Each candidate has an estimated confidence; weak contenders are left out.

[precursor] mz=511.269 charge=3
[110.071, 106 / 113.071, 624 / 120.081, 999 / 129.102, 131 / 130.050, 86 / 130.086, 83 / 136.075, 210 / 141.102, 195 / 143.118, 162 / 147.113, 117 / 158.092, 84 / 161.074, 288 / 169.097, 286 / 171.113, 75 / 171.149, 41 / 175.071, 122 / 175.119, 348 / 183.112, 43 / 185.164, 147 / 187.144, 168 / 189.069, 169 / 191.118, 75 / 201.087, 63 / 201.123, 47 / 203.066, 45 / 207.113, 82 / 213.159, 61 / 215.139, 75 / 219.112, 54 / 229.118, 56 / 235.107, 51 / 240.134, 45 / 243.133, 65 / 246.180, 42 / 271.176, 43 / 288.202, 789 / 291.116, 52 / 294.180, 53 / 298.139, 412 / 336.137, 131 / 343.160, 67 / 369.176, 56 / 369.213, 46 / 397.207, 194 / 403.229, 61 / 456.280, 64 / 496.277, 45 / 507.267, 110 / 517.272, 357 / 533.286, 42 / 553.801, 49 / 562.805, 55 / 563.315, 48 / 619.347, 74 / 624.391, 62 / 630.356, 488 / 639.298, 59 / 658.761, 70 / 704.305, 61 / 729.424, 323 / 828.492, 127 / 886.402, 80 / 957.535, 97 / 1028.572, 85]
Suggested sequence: GMFAPAEVVINDLR
Match confidence: 99%
Mods: none
Formula: C68H110N18O20S
Theoretical neutral mass: 1530.7864 Da
Bonds covered: 12 of 13
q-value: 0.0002
Taxon: Methanothermobacter thermautotrophicus
Measured neutral mass: 1530.785 Da
Assignments: 120.081 imm. F | 141.102 int(AP-CO) | 158.092 y1-NH3 | 161.074 a2 | 169.097 int(AP) | 175.119 y1 | 185.164 int(VI-CO) | 189.069 b2 | 191.118 int(FA-CO) | 201.087 int(AE) | 201.123 int(EV-CO) | 213.159 int(VI) | 219.112 int(FA) | 229.118 int(EV) | 240.134 int(APA) | 271.176 y2-NH3 | 288.202 y2 | 298.139 int(PAE) | 336.137 b3 | 343.160 int(IND) | 369.176 int(APAE) | 397.207 int(PAEV) | 403.229 y3 | 496.277 int(PAEVV) | 517.272 y4 | 563.315 y10++ | 630.356 y5 | 704.305 b7 | 729.424 y6 | 828.492 y7 | 957.535 y8 | 1028.572 y9

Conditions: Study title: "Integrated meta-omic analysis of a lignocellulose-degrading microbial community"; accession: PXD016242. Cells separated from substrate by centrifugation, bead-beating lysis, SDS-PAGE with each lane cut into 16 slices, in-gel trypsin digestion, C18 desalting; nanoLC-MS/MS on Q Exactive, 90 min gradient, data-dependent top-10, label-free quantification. Sample details: organism: SEM1b microbial consortium (Ruminiclostridium thermocellum, Coprothermobacter proteolyticus, Methanothermobacter thermautotrophicus and others); material: cells from culture; medium: spruce cellulose medium; time: 18 h. For digestion, trypsin was used. Measured on Q Exactive (HCD).